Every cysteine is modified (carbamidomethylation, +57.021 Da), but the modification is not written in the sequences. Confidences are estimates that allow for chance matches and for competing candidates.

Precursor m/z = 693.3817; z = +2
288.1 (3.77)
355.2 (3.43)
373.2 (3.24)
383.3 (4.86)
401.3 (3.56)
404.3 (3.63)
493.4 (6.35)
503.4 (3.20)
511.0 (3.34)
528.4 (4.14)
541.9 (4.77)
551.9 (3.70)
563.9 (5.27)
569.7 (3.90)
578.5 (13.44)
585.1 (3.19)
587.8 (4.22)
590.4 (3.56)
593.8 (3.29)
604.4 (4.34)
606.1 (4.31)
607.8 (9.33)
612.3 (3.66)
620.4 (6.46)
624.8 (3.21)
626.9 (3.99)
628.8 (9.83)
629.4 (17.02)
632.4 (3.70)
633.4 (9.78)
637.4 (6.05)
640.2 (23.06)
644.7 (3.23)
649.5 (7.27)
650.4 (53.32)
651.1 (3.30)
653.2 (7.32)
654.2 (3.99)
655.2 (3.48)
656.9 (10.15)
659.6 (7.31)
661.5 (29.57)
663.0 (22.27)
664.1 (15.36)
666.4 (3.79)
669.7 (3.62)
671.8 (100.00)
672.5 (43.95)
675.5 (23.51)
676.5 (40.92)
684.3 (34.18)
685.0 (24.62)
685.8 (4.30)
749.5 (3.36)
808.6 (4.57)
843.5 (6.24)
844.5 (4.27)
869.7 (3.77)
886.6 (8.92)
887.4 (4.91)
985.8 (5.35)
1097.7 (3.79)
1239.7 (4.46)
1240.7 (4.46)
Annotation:
578.5: y5
749.5: y6 +K[Carbamyl]
886.6: y7 +H
493.4: y8++ +V
288.1: b3 +SVT
401.3: b4 +L
637.4: b6 +VH
808.6: b7 +K[Carbamyl]
1239.7: b11
503.4: y4-H2O
383.3: b4-H2O
684.3: precursor-H2O++
887.4: y7 isotope
Possible sequences:
1. SVTLVHK[Carbamyl]GNIM[Oxidation]K 90%
Molecular formula: C59H104N18O18S
Calculated monoisotopic mass: 1384.7497 Da
Cleavages seen: 6 of 11
From protein: Isocitrate dehydrogenase [NADP] (icd, P39126)
Protein's organism: Bacillus subtilis
Measured neutral mass: 1384.749 Da
Order taken from the database: S1-T3, G8-M11

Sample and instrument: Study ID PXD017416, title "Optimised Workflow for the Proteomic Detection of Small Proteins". Species sampled: Bacillus subtilis subsp. subtilis str. 168. Sample details: strain: 168 trp+; material: cells; extract: Lys-C digest; method: LTQ Orbitrap Elite, CID. Fragmentation mode: CID. MS2 resolution: low (0.5 m/z tolerance).